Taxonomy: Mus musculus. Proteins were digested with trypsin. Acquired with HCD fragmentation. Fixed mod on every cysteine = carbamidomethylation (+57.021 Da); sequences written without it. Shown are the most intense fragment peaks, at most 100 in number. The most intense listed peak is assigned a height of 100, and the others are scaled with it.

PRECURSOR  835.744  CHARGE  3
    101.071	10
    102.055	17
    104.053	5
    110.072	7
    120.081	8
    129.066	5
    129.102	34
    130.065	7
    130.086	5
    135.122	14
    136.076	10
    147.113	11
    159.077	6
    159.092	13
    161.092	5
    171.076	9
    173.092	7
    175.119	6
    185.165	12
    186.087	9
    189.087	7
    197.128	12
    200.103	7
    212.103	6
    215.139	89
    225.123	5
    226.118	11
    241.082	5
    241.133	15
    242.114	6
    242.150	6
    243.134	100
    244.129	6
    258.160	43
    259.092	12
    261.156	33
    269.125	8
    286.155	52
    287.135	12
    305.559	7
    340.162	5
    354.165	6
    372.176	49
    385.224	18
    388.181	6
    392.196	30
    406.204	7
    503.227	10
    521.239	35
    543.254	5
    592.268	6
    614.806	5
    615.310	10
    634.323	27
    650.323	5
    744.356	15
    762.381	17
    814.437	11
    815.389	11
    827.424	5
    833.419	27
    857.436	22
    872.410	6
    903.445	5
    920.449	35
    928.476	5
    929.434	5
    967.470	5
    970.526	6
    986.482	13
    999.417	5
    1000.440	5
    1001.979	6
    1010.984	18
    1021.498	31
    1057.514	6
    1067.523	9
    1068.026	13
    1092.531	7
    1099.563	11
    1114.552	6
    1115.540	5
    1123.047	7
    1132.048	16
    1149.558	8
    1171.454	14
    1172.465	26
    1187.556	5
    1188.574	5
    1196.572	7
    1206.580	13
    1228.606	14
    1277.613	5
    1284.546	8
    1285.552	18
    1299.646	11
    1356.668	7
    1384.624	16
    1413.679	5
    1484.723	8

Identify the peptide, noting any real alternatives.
{"LEEISERLEEAGGATSAQIEMNK": "99%"}

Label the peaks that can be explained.
  147.113 y(1)
  261.156 y(2)
  392.196 y(3)
  521.239 y(4)
  634.323 y(5)
  762.381 y(6)
  833.419 y(7)
  920.449 y(8)
  1021.498 y(9)
  1092.531 y(10)
  1149.558 y(11)
  1206.580 y(12)
  1277.613 y(13)
  967.470 y(18)²⁺
  1010.984 y(19)²⁺
  1067.523 y(20)²⁺
  1132.048 y(21)²⁺
  1196.572 y(22)²⁺
  243.134 b(2)
  372.176 b(3)
  857.436 b(7)
  970.526 b(8)
  1099.563 b(9)
  1228.606 b(10)
  614.806 b(10)²⁺
  1299.646 b(11)
  650.323 b(11)²⁺
  1356.668 b(12)
  1413.679 b(13)
  1484.723 b(14)
  1057.514 b(20)²⁺
  1123.047 b(21)²⁺
  129.102 y(1)-H2O
  130.086 y(1)-NH3
  244.129 y(2)-NH3
  503.227 y(4)-H2O
  1188.574 y(12)-H2O
  1001.979 y(19)-H2O²⁺
  1187.556 y(22)-H2O²⁺
  225.123 b(2)-H2O
  354.165 b(3)-H2O
  215.139 a(2)
  129.066 internal AG
  159.077 internal SA
  161.092 internal TS-CO
  171.076 internal TS-H2O
  173.092 internal AT
  186.087 internal AGG
  189.087 internal TS
  200.103 internal AQ
  241.082 internal EE-H2O
  242.150 internal QI
  259.092 internal EE
  269.125 internal SAQ-H2O
  287.135 internal SAQ
  388.181 internal TSAQ
  101.071 imm(Q)
  102.055 imm(E)
  104.053 imm(M)
  1068.026 y(20)²⁺ M+1

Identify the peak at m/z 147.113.
The peak at m/z 147.113 is assigned to y(1), which represents the last residue (K), charge 1+.

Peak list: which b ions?
b2, b3, b7, b8, b9, b10, b11, b12, b13, b14, b20 and b21.

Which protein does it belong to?
Myosin-2 (Myh2, G3UW82), residues 1150 to 1172 (other genes whose proteins hold it: 2).

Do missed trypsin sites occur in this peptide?
Missed cleavage count: 1; located after R7.